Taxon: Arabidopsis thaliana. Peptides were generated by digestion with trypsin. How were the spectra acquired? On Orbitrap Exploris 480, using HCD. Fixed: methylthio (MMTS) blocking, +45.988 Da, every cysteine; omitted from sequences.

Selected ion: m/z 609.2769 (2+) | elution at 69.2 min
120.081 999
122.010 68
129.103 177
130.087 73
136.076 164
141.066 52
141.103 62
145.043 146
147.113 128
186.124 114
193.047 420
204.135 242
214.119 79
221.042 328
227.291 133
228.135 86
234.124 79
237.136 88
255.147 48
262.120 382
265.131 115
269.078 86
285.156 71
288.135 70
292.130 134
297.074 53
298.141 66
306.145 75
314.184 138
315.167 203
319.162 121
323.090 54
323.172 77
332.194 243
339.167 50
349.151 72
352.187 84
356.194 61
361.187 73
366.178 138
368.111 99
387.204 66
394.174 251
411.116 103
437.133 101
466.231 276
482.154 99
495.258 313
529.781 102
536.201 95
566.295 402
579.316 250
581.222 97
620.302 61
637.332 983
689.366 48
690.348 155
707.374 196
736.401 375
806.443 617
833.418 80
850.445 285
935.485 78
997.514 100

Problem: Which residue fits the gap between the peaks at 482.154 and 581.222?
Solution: The peaks are 99.068 apart, matching valine (V) with residue mass 99.068.

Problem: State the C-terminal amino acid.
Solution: Lysine, written K.

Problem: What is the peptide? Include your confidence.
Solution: ACFNVAAYQGK
Confidence in the match: confident

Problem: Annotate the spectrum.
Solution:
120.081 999 imm. F
122.010 68 unknown
129.103 177 y1-H2O
130.087 73 y1-NH3
136.076 164 imm. Y
141.066 52 unknown
141.103 62 unknown
145.043 146 unknown
147.113 128 y1
186.124 114 y2-H2O
193.047 420 a2
204.135 242 y2
214.119 79 NV internal
221.042 328 b2
227.291 133 unknown
228.135 86 unknown
234.124 79 FN-CO internal
237.136 88 unknown
255.147 48 unknown
262.120 382 FN internal
265.131 115 unknown
269.078 86 CF-CO internal
285.156 71 NVA internal
288.135 70 unknown
292.130 134 YQ internal
297.074 53 CF internal
298.141 66 unknown
306.145 75 AAY internal
314.184 138 y3-H2O
315.167 203 y3-NH3
319.162 121 unknown
323.090 54 unknown
323.172 77 unknown
332.194 243 y3
339.167 50 unknown
349.151 72 YQG internal
352.187 84 unknown
356.194 61 NVAA internal
361.187 73 FNV internal
366.178 138 unknown
368.111 99 b3
387.204 66 unknown
394.174 251 unknown
411.116 103 CFN internal
437.133 101 unknown
466.231 276 unknown
482.154 99 b4
495.258 313 y4
529.781 102 unknown
536.201 95 unknown
566.295 402 y5
579.316 250 unknown
581.222 97 b5
620.302 61 y6-NH3
637.332 983 y6
689.366 48 unknown
690.348 155 unknown
707.374 196 unknown
736.401 375 y7
806.443 617 unknown
833.418 80 y8-NH3
850.445 285 y8
935.485 78 unknown
997.514 100 y9

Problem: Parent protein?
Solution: DEAD-box ATP-dependent RNA helicase 13 (RH13, Q93Y39), residues 219 to 229; it is shared, with other genes numbering 2.